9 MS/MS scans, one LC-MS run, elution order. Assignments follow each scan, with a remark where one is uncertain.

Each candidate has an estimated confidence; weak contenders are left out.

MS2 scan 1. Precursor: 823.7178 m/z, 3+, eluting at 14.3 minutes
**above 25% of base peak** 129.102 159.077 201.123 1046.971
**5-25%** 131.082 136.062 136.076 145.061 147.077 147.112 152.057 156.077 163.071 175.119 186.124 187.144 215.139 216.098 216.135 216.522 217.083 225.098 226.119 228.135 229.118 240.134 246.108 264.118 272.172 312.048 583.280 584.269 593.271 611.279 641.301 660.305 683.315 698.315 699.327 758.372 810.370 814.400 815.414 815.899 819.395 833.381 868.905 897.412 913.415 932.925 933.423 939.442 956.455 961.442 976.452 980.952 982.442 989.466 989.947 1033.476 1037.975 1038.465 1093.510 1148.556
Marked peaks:
163.071	y(2) +GS
264.118	y(3) +T
229.118	b(2) +DL
611.279	b(6)
698.315	b(7) +S
833.381	b(16)^2+
868.905	b(17)^2+ +A
897.412	b(18)^2+ +G
961.442	b(19)^2+ +Q
989.947	b(20)^2+ +G
1046.971	b(21)^2+ +N
145.061	y(2)-18
246.108	y(3)-18
989.466	y(20)-18^2+
1033.476	y(21)-17^2+
593.271	b(6)-18
980.952	b(20)-18^2+
1037.975	b(21)-18^2+
1038.465	b(21)-17^2+
201.123	a(2)
583.280	a(6)
228.135	internal-GVA
Suggested sequence: DLTGSHSNTSHTDRGVAGQGNLTGS (confident, 99%)
Elemental formula: C97H157N35O41
Bonds covered: 11 of 24
Measured neutral mass: 2468.132 Da
Residues the ladder does not order: D1-L2, T3-H6, N8-V16, G24-S25

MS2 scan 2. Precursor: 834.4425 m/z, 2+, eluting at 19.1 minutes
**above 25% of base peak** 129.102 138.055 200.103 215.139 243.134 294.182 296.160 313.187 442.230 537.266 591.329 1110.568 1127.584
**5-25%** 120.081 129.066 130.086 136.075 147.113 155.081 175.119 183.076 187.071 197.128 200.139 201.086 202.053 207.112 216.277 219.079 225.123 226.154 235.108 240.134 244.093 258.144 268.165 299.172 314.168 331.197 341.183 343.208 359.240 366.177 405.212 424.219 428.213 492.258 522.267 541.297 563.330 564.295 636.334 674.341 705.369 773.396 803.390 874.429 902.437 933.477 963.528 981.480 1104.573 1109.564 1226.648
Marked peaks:
147.113	y(1) +K
294.182	y(2) +F
537.266	y(4) +NE
636.334	y(5) +V
773.396	y(6) +H
902.437	y(7) +E
1127.584	y(9) +PK
564.295	y(9)^2+
1226.648	y(10) +V
243.134	b(2) +EI
314.168	b(3) +A
442.230	b(4) +Q
541.297	b(5) +V
129.102	y(1)-18
130.086	y(1)-17
405.212	y(3)-18
1109.564	y(9)-18
225.123	b(2)-18
296.160	b(3)-18
424.219	b(4)-18
215.139	a(2)
197.128	internal-VP
200.103	internal-AQ
226.154	internal-PK
240.134	internal-KE-18
244.093	internal-NE
258.144	internal-KE
299.172	internal-AQV
313.187	internal-IAQ
366.177	internal-EHV
492.258	internal-PKEH
705.369	internal-PKEHVN
120.081	immonium F
Suggested sequence: EIAQVPKEHVNEFK (confident, 99%)
Elemental formula: C75H118N20O23
Bonds covered: 10 of 13
Measured neutral mass: 1666.870 Da
Residues the ladder does not order: E1-I2, P6-K7, N11-E12

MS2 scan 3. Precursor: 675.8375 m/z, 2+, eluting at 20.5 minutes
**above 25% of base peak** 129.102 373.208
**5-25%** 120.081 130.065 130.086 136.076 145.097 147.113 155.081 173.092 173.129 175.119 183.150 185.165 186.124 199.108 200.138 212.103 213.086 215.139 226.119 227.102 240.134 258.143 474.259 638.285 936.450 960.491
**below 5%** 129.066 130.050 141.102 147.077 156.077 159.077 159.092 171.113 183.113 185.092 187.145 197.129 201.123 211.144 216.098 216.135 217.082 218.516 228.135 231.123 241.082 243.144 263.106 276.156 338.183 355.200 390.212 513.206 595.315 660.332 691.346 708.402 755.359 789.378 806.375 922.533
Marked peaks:
147.113	y(1) +K
276.156	y(2) +E
373.208	y(3) +P
474.259	y(4) +T
660.332	y(5) +W
789.378	y(6) +E
936.450	y(7) +F
173.092	b(2) +AT
691.346	b(7)
129.102	y(1)-18
130.086	y(1)-17
258.143	y(2)-18
355.200	y(3)-18
155.081	b(2)-18
212.103	b(3)-18
145.097	a(2)
216.098	internal-TGG
243.144	internal-GGK
390.212	internal-GGKF
120.081	immonium F
159.092	immonium W
Suggested sequence: ATGGKFEWTPEK (confident, 99%)
Elemental formula: C62H91N15O19
Bonds covered: 8 of 11
Measured neutral mass: 1349.660 Da
Residues the ladder does not order: A1-T2, G3-K5

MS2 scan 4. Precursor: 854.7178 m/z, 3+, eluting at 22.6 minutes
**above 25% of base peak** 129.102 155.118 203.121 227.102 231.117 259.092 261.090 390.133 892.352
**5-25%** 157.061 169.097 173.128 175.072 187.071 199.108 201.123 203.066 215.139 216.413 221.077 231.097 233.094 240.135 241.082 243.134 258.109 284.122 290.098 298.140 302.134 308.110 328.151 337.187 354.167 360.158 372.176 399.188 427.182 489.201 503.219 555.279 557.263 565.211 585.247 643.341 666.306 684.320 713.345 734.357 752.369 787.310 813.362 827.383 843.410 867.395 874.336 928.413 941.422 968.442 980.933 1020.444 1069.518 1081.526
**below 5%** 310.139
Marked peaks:
221.077	y(2) +DS
308.110	y(3) +S
565.211	y(6) +AGE
892.352	y(9) +PTE
1020.444	y(10) +K
980.933	y(18)^2+
231.117	b(2) +VM
360.158	b(3) +E
489.201	b(4) +E
203.066	y(2)-18
290.098	y(3)-18
874.336	y(9)-18
827.383	b(14)-17^2+
203.121	a(2)
258.109	internal-EAG
284.122	internal-TEA-18
298.140	internal-PEA
302.134	internal-TEA
310.139	internal-PTE-18
328.151	internal-PTE
354.167	internal-EEL-18
372.176	internal-EEL
390.133	internal-MEE
399.188	internal-PTEA
427.182	internal-PEAE
503.219	internal-MEEL
555.279	internal-PEAEK
585.247	internal-PTEAGE
684.320	internal-PEAEKE
Suggested sequence: VMEELPEAEKEEQKPTEAGESDS (fairly confident, 90%)
Elemental formula: C105H168N26O46S
Bonds covered: 9 of 22
Measured neutral mass: 2561.132 Da
Residues the ladder does not order: V1-M2, P6-Q13, P15-E17, A18-E20, D22-S23

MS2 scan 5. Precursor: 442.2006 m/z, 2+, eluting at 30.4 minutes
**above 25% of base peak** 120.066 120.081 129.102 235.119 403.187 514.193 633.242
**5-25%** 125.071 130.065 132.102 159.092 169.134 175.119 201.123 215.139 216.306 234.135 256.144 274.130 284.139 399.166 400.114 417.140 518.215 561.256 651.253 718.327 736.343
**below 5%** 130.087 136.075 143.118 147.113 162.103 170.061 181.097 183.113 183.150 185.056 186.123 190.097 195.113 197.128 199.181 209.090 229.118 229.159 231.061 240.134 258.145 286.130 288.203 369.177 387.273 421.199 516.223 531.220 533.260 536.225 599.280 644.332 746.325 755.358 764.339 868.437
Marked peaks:
120.066	y(1) +T
235.119	b(2) +HP
421.199	b(3) +W
536.225	b(4) +D
651.253	b(5) +D
764.339	b(6) +I
215.139	y(2)-18
403.187	b(3)-18
518.215	b(4)-18
633.242	b(5)-18
736.343	a(6)
201.123	internal-DI-28
229.118	internal-DI
231.061	internal-DD
256.144	internal-PW-28
284.139	internal-PW
399.166	internal-PWD
417.140	internal-WDD
514.193	internal-PWDD
159.092	immonium W
Suggested sequence: HPWDDIT (confident, 98%)
Elemental formula: C40H54N10O13
Bonds covered: 5 of 6
Measured neutral mass: 882.387 Da
Residues the ladder does not order: H1-P2

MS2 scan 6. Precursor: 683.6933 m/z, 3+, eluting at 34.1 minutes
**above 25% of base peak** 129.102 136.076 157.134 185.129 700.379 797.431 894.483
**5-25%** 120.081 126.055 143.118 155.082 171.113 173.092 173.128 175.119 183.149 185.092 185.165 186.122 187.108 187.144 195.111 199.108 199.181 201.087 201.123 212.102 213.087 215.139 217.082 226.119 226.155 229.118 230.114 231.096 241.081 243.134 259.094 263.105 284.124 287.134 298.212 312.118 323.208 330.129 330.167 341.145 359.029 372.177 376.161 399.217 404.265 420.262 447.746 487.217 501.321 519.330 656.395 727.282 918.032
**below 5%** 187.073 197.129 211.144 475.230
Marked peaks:
376.161	y(3) +HGY
475.230	y(4) +V
700.379	y(6) +PK
797.431	y(7) +P
399.217	y(7)^2+
894.483	y(8) +P
447.746	y(8)^2+
185.129	b(2) +AL
298.212	b(3) +I
157.134	a(2)
143.118	internal-GL-28
171.113	internal-GL
173.092	internal-EA-28
183.149	internal-LP-28
195.111	internal-PP
201.087	internal-EA
211.144	internal-LP
212.102	internal-TQ-18
213.087	internal-ET-18
215.139	internal-IE-28
226.155	internal-PK
230.114	internal-TQ
231.096	internal-ET
241.081	internal-EE-18
243.134	internal-IE
259.094	internal-EE
287.134	internal-TQG
312.118	internal-EEA-18
323.208	internal-PPK
330.129	internal-EEA
372.177	internal-IEE
420.262	internal-PPPK
519.330	internal-PPPKV
136.076	immonium Y
Suggested sequence: ALIEEAETQGLPPPKVHGY (fairly confident, 90%)
Elemental formula: C93H145N23O29
Bonds covered: 7 of 18
Measured neutral mass: 2048.058 Da
Residues the ladder does not order: A1-L2, E4-L11, P14-K15, H17-Y19

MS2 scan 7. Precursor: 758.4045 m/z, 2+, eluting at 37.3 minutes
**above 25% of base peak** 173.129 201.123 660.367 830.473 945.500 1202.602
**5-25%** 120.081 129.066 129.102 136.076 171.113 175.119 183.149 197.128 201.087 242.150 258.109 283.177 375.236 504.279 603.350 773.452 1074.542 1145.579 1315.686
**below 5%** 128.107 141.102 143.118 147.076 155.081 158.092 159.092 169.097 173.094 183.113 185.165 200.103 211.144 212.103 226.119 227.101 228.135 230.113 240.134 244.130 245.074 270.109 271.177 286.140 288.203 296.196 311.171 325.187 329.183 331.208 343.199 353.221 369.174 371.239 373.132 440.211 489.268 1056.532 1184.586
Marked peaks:
175.119	y(1) +R
288.203	y(2) +L
375.236	y(3) +S
504.279	y(4) +E
603.350	y(5) +V
660.367	y(6) +G
773.452	y(7) +L
830.473	y(8) +G
945.500	y(9) +D
1074.542	y(10) +E
1145.579	y(11) +A
1202.602	y(12) +G
1315.686	y(13) +I
201.123	b(2) +TV
158.092	y(1)-17
271.177	y(2)-17
1056.532	y(10)-18
1184.586	y(12)-18
183.113	b(2)-18
296.196	b(3)-18
353.221	b(4)-18
173.129	a(2)
129.066	internal-GA
143.118	internal-IG-28
171.113	internal-IG
173.094	internal-AE-28
201.087	internal-AE
228.135	internal-GLG
242.150	internal-IGA
258.109	internal-GAE
286.140	internal-DGL
373.132	internal-GAED
Suggested sequence: TVIGAEDGLGVESLR (confident, 99%)
Elemental formula: C64H110N18O24
Bonds covered: 13 of 14
Measured neutral mass: 1514.794 Da
Residues the ladder does not order: T1-V2

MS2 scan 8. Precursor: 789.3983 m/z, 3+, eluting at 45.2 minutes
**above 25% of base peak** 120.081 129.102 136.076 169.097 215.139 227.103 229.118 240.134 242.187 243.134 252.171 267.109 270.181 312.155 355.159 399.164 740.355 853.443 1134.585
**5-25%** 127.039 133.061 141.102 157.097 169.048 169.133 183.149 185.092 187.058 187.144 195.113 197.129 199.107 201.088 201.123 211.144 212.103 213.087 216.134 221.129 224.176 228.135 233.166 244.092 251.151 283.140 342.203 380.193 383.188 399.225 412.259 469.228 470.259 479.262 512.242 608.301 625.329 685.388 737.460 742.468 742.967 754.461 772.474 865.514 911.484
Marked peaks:
133.061	y(1) +N
399.164	y(3) +HE
512.242	y(4) +L
625.329	y(5) +L
740.355	y(6) +D
853.443	y(7) +L
157.097	b(1) +[+27.9949]-K
270.181	b(2) +L
399.225	b(3) +E
470.259	b(4) +A
685.388	b(6) +SK
911.484	b(8) +PE
244.092	y(2)-18
608.301	y(5)-17
252.171	b(2)-18
129.102	a(1)
242.187	a(2)
240.134	internal-PAA
342.203	internal-LDL
355.159	internal-PAAD
380.193	internal-LHE
479.262	internal-DLLH
120.081	immonium F
Suggested sequence: [+27.9949]-KLEASKPEPAADTFLDLLHEN (leaning, 80%)
Measured neutral mass: 2365.173 Da

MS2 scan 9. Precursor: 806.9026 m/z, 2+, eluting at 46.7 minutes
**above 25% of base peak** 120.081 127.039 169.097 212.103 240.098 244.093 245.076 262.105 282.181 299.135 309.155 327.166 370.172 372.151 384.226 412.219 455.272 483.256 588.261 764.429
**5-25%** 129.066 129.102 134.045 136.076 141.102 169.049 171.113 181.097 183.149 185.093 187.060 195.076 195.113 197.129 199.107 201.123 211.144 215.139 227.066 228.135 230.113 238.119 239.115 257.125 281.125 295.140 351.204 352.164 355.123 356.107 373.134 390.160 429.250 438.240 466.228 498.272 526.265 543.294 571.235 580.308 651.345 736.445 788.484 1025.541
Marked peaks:
134.045	y(1) +D
262.105	y(2) +Q
390.160	y(3) +Q
588.261	y(5) +PT
169.097	b(2) +AP
370.172	b(4) +SN
483.256	b(5) +L
580.308	b(6) +P
651.345	b(7) +A
764.429	b(8) +I
1025.541	b(10) +FN
244.093	y(2)-18
245.076	y(2)-17
372.151	y(3)-18
373.134	y(3)-17
571.235	y(5)-17
238.119	b(3)-18
352.164	b(4)-18
466.228	b(5)-17
141.102	a(2)
228.135	a(3)
171.113	internal-PT-28
181.097	internal-PT-18
183.149	internal-LP-28
185.093	internal-PS
199.107	internal-PT
211.144	internal-LP
212.103	internal-NP
230.113	internal-TQ
257.125	internal-QQ
281.125	internal-PSN-18
282.181	internal-LPA
299.135	internal-PSN
309.155	internal-PTQ-18
327.166	internal-PTQ
412.219	internal-PSNL
429.250	internal-PAIF
543.294	internal-PAIFN
120.081	immonium F
Suggested sequence: APSNLPAIFNPTQQD (confident, 99%)
Elemental formula: C71H109N19O24
Bonds covered: 10 of 14
Measured neutral mass: 1611.791 Da
Residues the ladder does not order: A1-P2, S3-N4, F9-N10, P11-T12

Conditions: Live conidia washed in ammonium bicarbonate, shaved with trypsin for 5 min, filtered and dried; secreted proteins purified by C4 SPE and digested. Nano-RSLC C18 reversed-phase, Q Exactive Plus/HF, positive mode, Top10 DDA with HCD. The sample: organism: Alternaria alternata; material: resting conidia. The enzyme used for digestion was trypsin.